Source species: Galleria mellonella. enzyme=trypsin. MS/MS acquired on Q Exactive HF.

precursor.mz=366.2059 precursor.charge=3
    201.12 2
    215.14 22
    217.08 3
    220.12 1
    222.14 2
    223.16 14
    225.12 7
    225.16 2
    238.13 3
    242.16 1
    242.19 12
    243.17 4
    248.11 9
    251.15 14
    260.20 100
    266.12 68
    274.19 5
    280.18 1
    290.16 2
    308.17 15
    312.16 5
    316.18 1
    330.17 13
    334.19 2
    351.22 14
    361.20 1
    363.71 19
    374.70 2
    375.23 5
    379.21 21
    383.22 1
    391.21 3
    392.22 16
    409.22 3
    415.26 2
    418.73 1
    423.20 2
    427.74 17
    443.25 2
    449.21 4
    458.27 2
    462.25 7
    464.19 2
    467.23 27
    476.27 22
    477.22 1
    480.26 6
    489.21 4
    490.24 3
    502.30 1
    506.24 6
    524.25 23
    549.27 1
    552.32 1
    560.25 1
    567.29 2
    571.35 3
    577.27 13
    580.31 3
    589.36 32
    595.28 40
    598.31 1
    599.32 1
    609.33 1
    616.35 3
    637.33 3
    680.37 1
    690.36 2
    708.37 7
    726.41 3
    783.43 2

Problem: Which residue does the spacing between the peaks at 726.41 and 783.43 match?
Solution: The step is 57.02; glycine (G) has residue mass 57.02 and matches it.

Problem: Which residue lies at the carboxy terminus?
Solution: It is lysine (K).

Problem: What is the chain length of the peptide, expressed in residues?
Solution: 10 residues.

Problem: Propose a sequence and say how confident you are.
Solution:
1) ELAGHITDLK (secure)

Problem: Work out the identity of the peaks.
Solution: {"260.20": "y2", "375.23": "y3", "476.27": "y4", "589.36": "y5", "726.41": "y6", "363.71": "y6^2", "783.43": "y7", "392.22": "y7^2", "427.74": "y8^2", "242.19": "y2-18", "243.17": "y2-17", "458.27": "y4-18", "571.35": "y5-18", "383.22": "y7-18^2", "418.73": "y8-18^2", "225.12": "b2-18", "490.24": "b5-18", "215.14": "a2", "266.12": "internal-AGH", "308.17": "internal-GHI", "312.16": "internal-ITD-18", "330.17": "internal-ITD", "379.21": "internal-LAGH", "409.22": "internal-GHIT", "443.25": "internal-ITDL", "467.23": "internal-HITD"}

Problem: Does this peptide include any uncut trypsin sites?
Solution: No missed cleavages.